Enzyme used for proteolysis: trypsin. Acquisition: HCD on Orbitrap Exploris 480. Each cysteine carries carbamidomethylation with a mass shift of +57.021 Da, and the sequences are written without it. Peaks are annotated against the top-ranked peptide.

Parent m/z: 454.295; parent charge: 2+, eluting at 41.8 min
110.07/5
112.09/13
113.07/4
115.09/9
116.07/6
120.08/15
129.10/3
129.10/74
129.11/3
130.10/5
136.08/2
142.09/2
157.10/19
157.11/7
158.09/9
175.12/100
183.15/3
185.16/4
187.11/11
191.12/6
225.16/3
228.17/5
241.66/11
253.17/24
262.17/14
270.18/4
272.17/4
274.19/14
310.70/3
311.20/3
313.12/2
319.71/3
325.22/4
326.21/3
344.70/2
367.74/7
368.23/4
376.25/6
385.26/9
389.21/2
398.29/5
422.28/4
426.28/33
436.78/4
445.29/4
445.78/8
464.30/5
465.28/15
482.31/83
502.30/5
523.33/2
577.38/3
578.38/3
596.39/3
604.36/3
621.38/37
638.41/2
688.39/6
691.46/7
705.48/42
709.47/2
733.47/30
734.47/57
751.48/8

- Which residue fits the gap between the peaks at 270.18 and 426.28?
  The gap is 156.10, which matches arginine (R), residue mass 156.10.

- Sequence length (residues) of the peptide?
  Residue count: 8.

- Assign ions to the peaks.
  112.09	immonium R-NH3
129.10	a2
157.10	b2
157.11	y1-H2O
158.09	y1-NH3
175.12	y1
241.66	y4^2+
253.17	b5-H2O^2+
262.17	b5^2+
270.18	b3
310.70	b6^2+
311.20	y5-NH3^2+
319.71	y5^2+
367.74	y6-NH3^2+
368.23	y3-NH3
376.25	y6^2+
385.26	y3
398.29	a4
426.28	b4
445.29	precursor-H2O^2+
445.78	precursor-NH3^2+
464.30	y4-H2O
465.28	y4-NH3
482.31	y4
523.33	b5
621.38	y5-NH3
638.41	y5
705.48	a7
733.47	b7
734.47	y6-NH3

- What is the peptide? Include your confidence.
  GVIRPPLR, probability 99%

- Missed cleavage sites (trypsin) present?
  None.